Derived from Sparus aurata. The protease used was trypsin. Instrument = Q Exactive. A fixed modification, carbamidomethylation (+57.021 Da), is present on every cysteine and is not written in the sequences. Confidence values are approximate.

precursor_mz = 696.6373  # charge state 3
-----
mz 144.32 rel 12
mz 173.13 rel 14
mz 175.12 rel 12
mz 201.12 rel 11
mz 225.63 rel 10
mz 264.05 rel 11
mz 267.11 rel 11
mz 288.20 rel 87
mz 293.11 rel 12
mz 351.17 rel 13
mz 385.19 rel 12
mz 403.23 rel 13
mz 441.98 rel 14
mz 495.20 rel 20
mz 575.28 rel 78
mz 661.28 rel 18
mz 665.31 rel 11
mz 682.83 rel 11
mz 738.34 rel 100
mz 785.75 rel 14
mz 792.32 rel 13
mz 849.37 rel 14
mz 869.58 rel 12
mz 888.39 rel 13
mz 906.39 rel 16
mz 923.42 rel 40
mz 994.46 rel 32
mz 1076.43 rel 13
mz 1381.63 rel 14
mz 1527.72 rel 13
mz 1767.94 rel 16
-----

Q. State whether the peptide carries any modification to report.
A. Yes. The peptide carries the following: cyclisation to pyroglutamate on the N-terminus.

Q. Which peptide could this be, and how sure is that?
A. (-17.03)-QKYEEMQSSAGQYGDDLR
Probability correct: 0.99

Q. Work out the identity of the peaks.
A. 175.12 y1 | 288.20 y2 | 293.11 internal YE | 385.19 b3-18 | 403.23 y3 | 495.20 b8-18^2 | 575.28 y5 | 661.28 b5 | 738.34 y6 | 792.32 b6 | 849.37 y7-17 | 906.39 y8-17 | 923.42 y8 | 994.46 y9 | 1076.43 b9-18

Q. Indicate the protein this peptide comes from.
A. Keratin 4 (LOC115583917, A0A671XAX9), residues 305 to 322; number of other genes with the same peptide: 1.